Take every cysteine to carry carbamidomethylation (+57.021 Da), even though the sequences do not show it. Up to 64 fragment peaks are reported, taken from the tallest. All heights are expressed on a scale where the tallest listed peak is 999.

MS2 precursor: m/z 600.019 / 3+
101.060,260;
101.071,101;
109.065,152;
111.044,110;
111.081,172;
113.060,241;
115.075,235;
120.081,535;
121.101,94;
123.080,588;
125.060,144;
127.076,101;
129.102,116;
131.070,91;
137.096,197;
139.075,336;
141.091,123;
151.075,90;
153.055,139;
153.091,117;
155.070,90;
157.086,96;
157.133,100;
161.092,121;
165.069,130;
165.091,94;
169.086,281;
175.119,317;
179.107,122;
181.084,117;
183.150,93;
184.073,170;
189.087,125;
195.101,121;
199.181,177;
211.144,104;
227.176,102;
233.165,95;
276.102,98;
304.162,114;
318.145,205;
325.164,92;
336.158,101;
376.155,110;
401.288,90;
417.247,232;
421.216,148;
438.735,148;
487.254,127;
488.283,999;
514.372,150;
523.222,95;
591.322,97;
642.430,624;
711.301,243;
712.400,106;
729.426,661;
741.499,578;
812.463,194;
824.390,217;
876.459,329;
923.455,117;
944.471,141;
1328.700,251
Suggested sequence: IASTNITENIVQILLR [0.90]
Formula: C79H140N22O25 | Calculated mass: 1797.0360 Da | Protein match: Small ribosomal subunit protein uS8c (rps8, Q3C1M0) | Location: 26-41 | Neutral mass: 1797.035 Da | Residues the ladder does not order: I1-N5, I6-N9
Interpreted peaks: 101.071: immonium Q | 157.133: a2 | 175.119: y1 | 401.288: y3 | 487.254: b5 | 514.372: y4 | 642.430: y5 | 741.499: y6 | 944.471: b9

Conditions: The sample material stems from Nicotiana benthamiana. Recorded for this sample: material: leaf nuclear fractions and isolated Cajal bodies; extract: fluorescence-activated sorted nuclei and particles, crosslink reversed; method: label-free, Orbitrap Exploris 480, top20 HCD; pooled peak list. Proteins were proteolysed with trypsin. The software merged each recognised isotope cluster into one peak at charge 1.